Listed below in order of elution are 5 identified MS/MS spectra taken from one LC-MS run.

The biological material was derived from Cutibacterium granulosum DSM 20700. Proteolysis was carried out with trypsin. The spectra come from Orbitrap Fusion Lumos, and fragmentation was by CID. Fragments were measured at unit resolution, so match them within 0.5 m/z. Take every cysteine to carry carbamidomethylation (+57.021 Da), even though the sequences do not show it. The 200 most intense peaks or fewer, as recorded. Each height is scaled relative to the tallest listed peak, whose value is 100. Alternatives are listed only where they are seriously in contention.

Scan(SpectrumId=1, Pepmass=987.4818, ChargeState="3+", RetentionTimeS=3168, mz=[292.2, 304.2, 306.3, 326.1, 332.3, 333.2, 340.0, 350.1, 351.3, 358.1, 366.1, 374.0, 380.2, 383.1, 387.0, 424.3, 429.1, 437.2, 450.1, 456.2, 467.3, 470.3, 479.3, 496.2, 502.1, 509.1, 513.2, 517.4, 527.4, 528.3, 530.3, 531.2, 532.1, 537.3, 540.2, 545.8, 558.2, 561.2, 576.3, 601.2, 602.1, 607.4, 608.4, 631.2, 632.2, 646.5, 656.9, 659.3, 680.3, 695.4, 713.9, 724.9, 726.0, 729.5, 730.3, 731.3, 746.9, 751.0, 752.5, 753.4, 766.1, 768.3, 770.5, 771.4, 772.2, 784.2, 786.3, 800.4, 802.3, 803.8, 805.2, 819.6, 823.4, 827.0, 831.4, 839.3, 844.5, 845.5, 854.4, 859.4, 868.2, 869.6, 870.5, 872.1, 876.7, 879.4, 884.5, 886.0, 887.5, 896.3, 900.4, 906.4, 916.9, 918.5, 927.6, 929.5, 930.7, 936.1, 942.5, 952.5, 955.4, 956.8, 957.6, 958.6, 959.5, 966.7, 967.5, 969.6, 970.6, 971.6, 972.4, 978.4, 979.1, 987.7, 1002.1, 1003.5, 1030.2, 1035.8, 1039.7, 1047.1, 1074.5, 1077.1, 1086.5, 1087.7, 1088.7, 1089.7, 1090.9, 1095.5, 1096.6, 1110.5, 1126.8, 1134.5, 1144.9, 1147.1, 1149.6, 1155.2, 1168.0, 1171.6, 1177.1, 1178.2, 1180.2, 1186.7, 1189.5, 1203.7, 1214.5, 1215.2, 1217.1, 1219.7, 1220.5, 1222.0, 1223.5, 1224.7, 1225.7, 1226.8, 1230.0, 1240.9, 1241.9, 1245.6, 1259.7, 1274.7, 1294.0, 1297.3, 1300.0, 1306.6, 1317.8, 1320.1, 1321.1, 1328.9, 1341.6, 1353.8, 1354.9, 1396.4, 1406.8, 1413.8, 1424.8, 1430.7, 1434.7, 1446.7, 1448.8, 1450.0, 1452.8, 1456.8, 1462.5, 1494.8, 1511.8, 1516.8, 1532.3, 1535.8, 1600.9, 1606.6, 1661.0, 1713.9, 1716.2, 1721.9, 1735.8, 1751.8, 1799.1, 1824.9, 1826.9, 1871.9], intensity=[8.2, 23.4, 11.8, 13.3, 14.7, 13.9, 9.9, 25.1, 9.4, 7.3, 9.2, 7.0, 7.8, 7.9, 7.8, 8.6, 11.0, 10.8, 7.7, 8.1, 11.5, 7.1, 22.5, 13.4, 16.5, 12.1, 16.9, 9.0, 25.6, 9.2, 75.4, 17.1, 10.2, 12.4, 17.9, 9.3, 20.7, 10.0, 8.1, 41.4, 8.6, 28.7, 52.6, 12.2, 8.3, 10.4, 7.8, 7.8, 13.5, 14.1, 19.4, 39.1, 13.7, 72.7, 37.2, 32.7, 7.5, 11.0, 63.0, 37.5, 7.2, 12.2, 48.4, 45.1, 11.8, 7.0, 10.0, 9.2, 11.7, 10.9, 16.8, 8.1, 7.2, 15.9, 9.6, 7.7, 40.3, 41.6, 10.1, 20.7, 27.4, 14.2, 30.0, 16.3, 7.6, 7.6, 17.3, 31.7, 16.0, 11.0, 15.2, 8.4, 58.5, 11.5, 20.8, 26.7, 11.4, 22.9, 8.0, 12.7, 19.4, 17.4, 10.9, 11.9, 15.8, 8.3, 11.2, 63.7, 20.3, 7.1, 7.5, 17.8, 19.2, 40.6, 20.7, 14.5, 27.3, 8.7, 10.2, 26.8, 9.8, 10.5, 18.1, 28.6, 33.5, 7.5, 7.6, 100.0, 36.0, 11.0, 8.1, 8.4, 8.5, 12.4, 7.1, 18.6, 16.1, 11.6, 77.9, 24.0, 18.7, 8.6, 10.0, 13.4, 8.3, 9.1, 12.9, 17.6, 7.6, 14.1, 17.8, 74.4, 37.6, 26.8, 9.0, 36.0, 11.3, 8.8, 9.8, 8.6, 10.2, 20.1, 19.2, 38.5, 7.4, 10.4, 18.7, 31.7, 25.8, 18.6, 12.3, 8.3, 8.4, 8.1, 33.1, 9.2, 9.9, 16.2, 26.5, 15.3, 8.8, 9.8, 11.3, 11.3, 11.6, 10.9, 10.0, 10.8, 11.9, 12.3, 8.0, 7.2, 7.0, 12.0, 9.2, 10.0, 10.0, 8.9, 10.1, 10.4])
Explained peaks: 304.2 [y(2)]; 332.3 [b(3)-H2O]; 479.3 [b(4)]; 530.3 [y(4)]; 531.2 [y(4) 13C]; 601.2 [y(5)]; 602.1 [y(5) 13C]; 607.4 [b(5)]; 729.5 [y(6)]; 730.3 [y(6) 13C]; 752.5 [b(6)-H2O]; 753.4 [b(6)-H2O 13C]; 770.5 [b(6)]; 844.5 [y(7)]; 916.9 [y(23)^3]; 1002.1 [b(17)^2]; 1047.1 [y(18)^2]; 1095.5 [y(19)^2]; 1177.1 [y(20)^2]; 1180.2 [b(20)^2]; 1219.7 [y(10)]; 1240.9 [y(21)^2]; 1328.9 [b(23)^2]; 1430.7 [y(24)^2]
Putative peptide: VLHEKYPDLNEASPFDM(ox)IDKAPEER as its M+1 isotope - 90%; VLHEKYP(ox)DLNEASPFDMIDKAPEER as its M+1 isotope - 10%
Formula: C130H199N33O44S
Bonds covered: 13 of 24
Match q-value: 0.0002

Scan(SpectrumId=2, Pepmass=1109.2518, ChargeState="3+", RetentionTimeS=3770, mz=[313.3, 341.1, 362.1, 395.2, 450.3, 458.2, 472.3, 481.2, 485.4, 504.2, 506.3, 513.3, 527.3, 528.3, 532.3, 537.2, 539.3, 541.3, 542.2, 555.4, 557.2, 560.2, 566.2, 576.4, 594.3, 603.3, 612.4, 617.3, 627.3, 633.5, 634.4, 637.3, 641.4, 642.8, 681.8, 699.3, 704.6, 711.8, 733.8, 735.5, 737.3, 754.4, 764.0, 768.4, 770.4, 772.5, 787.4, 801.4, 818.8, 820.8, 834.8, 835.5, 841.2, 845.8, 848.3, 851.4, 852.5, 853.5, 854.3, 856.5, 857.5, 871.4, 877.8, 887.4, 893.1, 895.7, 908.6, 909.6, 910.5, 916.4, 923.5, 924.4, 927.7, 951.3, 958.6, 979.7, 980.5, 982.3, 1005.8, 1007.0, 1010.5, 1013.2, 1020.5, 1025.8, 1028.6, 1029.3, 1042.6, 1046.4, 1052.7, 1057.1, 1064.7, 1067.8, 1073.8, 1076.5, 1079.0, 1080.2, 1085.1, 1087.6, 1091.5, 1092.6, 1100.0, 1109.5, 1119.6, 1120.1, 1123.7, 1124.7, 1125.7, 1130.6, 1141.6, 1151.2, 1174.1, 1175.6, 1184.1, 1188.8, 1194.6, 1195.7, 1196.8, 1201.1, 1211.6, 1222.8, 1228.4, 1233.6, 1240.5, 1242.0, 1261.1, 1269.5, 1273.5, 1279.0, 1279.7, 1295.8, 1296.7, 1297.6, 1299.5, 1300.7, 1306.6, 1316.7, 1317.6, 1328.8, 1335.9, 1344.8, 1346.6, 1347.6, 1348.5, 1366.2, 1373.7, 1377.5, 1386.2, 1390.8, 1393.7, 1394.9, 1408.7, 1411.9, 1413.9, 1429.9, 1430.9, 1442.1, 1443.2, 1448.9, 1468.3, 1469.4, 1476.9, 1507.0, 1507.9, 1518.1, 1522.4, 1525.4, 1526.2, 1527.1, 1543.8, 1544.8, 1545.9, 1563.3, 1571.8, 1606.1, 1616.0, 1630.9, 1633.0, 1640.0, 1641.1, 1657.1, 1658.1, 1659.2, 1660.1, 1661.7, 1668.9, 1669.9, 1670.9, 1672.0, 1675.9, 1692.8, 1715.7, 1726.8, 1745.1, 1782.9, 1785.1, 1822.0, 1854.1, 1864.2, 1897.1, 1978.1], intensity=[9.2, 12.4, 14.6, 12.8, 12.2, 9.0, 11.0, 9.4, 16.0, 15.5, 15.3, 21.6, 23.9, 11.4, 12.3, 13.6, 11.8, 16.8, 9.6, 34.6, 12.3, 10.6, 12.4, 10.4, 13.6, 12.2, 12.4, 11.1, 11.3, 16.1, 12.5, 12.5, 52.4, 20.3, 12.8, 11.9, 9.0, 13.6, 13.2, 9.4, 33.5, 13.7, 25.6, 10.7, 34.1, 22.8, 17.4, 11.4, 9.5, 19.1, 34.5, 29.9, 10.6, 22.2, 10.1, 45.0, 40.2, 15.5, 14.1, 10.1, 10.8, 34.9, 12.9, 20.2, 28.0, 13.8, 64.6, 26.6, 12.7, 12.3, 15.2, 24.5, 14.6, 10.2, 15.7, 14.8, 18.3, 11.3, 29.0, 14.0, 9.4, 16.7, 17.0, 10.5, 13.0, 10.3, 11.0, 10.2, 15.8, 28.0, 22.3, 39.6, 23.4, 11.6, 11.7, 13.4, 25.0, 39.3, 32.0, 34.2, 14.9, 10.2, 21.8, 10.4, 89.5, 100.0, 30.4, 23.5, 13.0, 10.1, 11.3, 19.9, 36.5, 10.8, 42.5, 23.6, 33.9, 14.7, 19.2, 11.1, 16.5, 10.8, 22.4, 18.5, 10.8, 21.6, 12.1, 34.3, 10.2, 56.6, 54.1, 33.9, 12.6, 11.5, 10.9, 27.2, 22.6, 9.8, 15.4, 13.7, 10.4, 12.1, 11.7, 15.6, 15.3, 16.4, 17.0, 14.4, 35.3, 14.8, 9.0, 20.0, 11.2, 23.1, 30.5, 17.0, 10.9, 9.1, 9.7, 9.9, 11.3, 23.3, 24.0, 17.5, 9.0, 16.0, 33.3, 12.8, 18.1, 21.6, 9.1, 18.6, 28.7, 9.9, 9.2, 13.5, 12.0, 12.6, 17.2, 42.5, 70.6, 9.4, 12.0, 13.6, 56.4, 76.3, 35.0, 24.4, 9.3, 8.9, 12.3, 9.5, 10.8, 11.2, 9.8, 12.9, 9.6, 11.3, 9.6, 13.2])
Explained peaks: 313.3 [b(3)]; 504.2 [y(4)]; 555.4 [b(5)]; 641.4 [y(5)]; 754.4 [y(6)]; 770.4 [b(7)]; 834.8 [y(16)^2]; 851.4 [y(7)]; 871.4 [b(8)]; 877.8 [b(16)^2]; 908.6 [y(8)]; 909.6 [y(8) 13C]; 958.6 [b(9)]; 979.7 [y(9)]; 1087.6 [b(10)]; 1092.6 [b(20)-H2O^2]; 1123.7 [y(11)]; 1184.1 [y(22)^2]; 1194.6 [y(12)]; 1195.7 [y(12) 13C]; 1295.8 [y(13)]; 1296.7 [y(13) 13C]; 1316.7 [b(12)]; 1317.6 [b(12) 13C]; 1408.7 [y(14)]; 1429.9 [b(13)]; 1507.0 [y(28)^2]; 1525.4 [b(29)^2]; 1543.8 [b(14)]; 1544.8 [b(14) 13C]; 1563.3 [y(29)^2]; 1571.8 [y(15)]; 1657.1 [b(15)]; 1668.9 [y(16)]
Putative peptide: AKIELSQTSETQINLPYITAGSAGPLHLDEK as its M+1 isotope - 90%
Formula: C146H238N38O50
Bonds covered: 23 of 30

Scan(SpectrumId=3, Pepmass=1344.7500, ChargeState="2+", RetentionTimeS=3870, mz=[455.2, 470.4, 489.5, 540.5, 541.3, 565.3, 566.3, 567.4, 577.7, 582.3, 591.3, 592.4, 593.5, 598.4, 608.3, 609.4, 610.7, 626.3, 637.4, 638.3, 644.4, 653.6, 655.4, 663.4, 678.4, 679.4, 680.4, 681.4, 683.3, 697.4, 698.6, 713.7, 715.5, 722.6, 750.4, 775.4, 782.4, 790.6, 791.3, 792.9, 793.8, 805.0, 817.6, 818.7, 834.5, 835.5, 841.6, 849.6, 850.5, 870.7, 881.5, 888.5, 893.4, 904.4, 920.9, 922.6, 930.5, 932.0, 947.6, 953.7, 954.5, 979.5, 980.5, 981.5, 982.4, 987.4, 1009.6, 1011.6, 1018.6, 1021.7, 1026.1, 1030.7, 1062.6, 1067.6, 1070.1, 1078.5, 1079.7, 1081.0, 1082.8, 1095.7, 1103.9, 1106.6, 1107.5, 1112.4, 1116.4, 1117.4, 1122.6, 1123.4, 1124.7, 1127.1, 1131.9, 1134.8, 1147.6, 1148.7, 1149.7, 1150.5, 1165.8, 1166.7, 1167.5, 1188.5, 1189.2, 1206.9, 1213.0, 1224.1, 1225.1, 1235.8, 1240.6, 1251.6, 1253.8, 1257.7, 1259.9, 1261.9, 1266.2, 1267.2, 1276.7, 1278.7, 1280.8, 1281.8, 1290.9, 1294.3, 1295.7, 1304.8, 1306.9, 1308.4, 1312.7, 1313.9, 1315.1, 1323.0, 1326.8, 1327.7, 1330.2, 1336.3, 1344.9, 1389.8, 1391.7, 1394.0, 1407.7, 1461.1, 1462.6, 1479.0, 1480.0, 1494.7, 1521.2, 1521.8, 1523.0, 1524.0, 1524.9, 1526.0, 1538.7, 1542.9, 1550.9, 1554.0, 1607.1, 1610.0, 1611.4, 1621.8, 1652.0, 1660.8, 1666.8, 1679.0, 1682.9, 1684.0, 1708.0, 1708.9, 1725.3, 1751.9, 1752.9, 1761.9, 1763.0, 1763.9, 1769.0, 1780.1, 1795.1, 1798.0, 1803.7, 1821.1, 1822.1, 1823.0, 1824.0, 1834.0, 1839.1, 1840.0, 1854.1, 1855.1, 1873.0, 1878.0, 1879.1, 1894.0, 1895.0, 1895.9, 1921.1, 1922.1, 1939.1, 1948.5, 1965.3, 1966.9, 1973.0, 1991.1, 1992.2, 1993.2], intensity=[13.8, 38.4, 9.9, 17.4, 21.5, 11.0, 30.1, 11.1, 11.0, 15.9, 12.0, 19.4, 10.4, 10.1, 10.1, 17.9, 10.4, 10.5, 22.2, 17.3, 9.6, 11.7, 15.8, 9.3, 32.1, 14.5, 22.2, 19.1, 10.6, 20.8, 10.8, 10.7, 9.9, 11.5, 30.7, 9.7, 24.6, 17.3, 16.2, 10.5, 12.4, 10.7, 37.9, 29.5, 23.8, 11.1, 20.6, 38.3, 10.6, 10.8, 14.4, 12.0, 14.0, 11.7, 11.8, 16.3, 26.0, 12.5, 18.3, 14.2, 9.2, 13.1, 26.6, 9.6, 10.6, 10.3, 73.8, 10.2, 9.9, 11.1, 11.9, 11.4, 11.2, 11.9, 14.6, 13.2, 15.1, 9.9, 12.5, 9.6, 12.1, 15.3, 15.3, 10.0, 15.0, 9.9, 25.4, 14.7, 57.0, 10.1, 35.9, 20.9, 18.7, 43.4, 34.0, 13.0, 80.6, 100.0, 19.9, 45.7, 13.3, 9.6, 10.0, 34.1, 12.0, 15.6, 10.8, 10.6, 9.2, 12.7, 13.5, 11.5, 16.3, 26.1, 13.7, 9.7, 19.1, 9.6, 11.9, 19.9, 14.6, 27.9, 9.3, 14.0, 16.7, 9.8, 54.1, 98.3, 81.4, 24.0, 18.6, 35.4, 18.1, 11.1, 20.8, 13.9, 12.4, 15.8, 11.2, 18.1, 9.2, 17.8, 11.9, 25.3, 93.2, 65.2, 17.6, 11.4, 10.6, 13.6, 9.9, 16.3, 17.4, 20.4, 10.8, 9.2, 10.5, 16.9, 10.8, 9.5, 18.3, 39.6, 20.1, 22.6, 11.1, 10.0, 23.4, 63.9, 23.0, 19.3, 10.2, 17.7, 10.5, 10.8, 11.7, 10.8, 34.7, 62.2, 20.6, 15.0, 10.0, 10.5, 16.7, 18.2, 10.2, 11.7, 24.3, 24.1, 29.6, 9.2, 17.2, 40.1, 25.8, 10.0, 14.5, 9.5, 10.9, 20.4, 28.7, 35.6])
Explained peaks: 626.3 [y(5)]; 637.4 [b(6)]; 697.4 [y(6)]; 722.6 [a(7)]; 750.4 [b(7)]; 834.5 [y(7)]; 835.5 [y(7) 13C]; 849.6 [b(8)]; 850.5 [b(8) 13C]; 920.9 [b(9)]; 947.6 [y(8)]; 1021.7 [b(10)]; 1078.5 [y(9)]; 1131.9 [b(11)-H2O]; 1165.8 [y(10)]; 1188.5 [y(21)^2]; 1224.1 [y(22)^2]; 1280.8 [b(12)]; 1281.8 [b(12) 13C]; 1394.0 [b(13)]; 1523.0 [b(14)]; 1524.0 [b(14) 13C]; 1538.7 [y(13)]; 1610.0 [b(15)]; 1666.8 [y(14)]; 1839.1 [y(16)]; 1840.0 [y(16) 13C]; 1854.1 [b(17)]; 1855.1 [b(17) 13C]; 1991.1 [b(18)]; 1992.2 [b(18) 13C]
Putative peptide: LQAKPVIVATQMLESMIHAPRPTR as its M+1 isotope - 98%
Formula: C118H203N35O32S2
Bonds covered: 16 of 23
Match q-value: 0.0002

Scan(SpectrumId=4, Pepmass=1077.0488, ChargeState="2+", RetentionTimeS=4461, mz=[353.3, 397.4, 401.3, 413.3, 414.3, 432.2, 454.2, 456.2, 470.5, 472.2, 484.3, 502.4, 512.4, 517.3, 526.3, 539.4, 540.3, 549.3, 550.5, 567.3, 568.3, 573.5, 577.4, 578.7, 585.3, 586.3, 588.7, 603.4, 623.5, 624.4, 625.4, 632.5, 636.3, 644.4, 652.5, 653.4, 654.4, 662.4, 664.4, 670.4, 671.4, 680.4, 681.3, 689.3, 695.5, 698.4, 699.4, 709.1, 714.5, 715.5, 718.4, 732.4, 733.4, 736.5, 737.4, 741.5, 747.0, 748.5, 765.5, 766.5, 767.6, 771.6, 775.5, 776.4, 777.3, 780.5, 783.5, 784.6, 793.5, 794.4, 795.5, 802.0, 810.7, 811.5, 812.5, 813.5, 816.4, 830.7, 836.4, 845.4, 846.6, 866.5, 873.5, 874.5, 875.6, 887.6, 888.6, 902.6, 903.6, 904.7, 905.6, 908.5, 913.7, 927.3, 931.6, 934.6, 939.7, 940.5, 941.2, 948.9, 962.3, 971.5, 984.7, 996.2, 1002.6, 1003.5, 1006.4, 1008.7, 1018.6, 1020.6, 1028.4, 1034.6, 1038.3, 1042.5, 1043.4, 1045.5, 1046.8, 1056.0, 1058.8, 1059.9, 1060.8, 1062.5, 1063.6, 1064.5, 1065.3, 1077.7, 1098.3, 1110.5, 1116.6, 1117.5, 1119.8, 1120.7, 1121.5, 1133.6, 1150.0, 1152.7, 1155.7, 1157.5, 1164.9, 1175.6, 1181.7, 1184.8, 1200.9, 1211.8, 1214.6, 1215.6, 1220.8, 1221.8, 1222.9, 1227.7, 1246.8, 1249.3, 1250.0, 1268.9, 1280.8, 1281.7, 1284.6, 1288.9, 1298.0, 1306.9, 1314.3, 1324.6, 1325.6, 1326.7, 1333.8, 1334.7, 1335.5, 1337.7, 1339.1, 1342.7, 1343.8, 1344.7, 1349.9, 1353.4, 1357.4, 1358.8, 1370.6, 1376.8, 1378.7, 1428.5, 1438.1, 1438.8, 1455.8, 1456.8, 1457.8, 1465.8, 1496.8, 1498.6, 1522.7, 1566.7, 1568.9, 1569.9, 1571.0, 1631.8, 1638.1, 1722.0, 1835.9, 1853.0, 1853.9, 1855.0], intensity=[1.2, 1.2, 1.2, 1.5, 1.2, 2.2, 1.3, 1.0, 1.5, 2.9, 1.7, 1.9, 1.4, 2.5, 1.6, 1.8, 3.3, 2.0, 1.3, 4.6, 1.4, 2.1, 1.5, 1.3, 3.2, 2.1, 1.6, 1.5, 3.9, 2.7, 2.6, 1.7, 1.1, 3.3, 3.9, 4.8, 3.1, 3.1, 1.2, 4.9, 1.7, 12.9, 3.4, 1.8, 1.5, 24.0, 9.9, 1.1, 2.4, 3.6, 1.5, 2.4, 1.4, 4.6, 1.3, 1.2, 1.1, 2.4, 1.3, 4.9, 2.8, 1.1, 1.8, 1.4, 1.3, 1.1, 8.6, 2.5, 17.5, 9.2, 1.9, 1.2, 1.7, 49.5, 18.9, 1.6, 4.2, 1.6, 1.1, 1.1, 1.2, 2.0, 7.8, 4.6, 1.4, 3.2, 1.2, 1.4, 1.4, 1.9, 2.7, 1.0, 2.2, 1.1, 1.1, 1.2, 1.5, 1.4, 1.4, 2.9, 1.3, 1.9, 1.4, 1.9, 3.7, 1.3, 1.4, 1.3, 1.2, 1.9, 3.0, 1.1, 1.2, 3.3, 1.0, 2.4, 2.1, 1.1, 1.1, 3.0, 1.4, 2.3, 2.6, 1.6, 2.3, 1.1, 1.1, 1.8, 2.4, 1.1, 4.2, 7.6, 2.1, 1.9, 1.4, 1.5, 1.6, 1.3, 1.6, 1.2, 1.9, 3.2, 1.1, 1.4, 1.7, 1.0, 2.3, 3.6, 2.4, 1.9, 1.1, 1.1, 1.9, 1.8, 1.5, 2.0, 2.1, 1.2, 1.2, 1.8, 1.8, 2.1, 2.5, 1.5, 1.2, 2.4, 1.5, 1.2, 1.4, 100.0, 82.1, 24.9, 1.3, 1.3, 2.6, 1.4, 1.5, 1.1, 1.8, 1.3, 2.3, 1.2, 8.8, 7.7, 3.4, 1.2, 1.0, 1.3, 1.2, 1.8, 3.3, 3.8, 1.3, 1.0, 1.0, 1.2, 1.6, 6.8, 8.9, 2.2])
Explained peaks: 432.2 [y(4)]; 472.2 [b(5)]; 567.3 [b(6)-H2O]; 568.3 [b(6)-H2O 13C]; 585.3 [b(6)]; 623.5 [y(12)^2]; 670.4 [a(7)]; 680.4 [b(7)-H2O]; 681.3 [b(7)-H2O 13C]; 698.4 [b(7)]; 699.4 [b(7) 13C]; 783.5 [a(8)]; 793.5 [b(8)-H2O]; 794.4 [b(8)-H2O 13C]; 811.5 [b(8)]; 812.5 [b(8) 13C]; 873.5 [y(9)]; 874.5 [y(9) 13C]; 1002.6 [y(10)]; 1003.5 [y(10) 13C]; 1116.6 [y(11)]; 1117.5 [y(11) 13C]; 1342.7 [y(13)]; 1343.8 [y(13) 13C]; 1455.8 [y(14)]; 1456.8 [y(14) 13C]; 1568.9 [y(15)]; 1569.9 [y(15) 13C]; 1853.0 [b(18)]; 1853.9 [b(18) 13C]
Putative peptide: N(deam)GIGELLIPENEPGSSIMPGK - 90%
Formula: C93H153N23O33S
Bonds covered: 10 of 20
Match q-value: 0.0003

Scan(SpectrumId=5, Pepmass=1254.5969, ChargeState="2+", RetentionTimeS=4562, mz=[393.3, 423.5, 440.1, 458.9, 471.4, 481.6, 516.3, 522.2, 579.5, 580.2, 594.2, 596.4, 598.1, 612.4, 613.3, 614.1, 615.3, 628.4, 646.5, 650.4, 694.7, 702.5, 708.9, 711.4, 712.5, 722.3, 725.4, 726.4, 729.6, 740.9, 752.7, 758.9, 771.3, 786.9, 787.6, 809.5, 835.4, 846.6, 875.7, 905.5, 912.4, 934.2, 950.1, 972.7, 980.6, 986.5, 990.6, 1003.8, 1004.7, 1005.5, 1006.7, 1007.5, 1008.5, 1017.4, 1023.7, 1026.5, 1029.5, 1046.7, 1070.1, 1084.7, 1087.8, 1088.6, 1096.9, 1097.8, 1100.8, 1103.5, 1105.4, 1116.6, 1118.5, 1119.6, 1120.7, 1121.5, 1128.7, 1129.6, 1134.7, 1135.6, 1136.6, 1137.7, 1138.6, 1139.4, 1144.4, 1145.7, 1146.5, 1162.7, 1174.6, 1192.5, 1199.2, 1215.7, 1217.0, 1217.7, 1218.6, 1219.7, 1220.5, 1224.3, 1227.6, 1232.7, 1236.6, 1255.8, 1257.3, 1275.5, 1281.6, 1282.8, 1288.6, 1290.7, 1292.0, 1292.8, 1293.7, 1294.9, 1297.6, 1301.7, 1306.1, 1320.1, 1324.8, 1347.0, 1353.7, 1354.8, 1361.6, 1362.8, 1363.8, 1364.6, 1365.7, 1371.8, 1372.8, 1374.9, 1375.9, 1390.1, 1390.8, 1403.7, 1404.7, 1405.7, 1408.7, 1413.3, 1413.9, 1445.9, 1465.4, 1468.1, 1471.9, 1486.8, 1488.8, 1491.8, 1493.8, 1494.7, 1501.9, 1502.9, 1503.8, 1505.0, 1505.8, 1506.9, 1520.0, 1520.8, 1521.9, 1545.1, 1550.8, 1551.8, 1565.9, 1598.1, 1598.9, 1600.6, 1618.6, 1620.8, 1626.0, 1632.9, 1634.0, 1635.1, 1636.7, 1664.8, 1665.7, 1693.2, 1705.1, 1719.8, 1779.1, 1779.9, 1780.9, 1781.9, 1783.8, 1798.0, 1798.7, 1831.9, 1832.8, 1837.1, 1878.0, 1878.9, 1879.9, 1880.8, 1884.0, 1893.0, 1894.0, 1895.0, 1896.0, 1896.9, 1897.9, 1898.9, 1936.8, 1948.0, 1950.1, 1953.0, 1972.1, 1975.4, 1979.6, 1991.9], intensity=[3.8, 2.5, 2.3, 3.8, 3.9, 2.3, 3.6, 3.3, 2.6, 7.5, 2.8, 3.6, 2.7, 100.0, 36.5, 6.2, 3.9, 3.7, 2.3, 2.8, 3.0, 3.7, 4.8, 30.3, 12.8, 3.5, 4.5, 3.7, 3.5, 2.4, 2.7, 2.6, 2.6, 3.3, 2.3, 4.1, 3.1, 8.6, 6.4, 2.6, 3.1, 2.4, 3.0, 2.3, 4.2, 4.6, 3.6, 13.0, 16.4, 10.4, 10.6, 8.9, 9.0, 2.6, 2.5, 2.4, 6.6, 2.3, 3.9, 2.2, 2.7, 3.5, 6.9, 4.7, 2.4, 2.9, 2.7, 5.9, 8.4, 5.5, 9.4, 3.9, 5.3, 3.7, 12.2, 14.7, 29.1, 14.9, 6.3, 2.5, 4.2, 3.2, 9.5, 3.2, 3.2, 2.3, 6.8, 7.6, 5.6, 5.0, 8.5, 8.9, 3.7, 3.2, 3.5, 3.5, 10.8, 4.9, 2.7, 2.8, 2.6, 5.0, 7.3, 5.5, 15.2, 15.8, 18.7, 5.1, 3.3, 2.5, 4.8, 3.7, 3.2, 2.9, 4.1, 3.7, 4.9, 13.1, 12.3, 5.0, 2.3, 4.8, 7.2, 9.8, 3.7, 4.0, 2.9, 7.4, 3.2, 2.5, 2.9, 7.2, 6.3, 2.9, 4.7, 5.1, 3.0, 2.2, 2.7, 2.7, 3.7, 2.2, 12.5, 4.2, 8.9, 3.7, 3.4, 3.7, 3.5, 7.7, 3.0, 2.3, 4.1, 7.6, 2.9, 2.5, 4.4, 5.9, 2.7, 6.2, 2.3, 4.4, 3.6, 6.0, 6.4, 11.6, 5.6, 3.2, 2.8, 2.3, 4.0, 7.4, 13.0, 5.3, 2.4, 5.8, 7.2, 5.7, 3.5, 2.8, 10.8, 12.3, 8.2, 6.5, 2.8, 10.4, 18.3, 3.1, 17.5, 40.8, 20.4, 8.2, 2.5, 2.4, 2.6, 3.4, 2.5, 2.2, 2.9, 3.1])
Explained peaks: 612.4 [y(5)]; 613.3 [y(5) 13C]; 711.4 [y(6)]; 729.6 [b(6)]; 1118.5 [y(9)]; 1119.6 [y(9) 13C]; 1217.7 [y(10)]; 1219.7 [b(10)]; 1220.5 [b(10) 13C]; 1288.6 [y(11)]; 1290.7 [b(11)]; 1371.8 [b(12)-H2O]; 1403.7 [y(12)]; 1404.7 [y(12) 13C]; 1486.8 [b(13)-H2O]; 1550.8 [y(13)]; 1779.9 [b(15)-NH3]; 1878.0 [b(16)-H2O]; 1896.0 [b(16)]
Putative peptide: WTQSILDLM(ox)DAVDEYVPQPDR as its M+1 isotope - 90%
Formula: C110H167N27O38S
Bonds covered: 8 of 20
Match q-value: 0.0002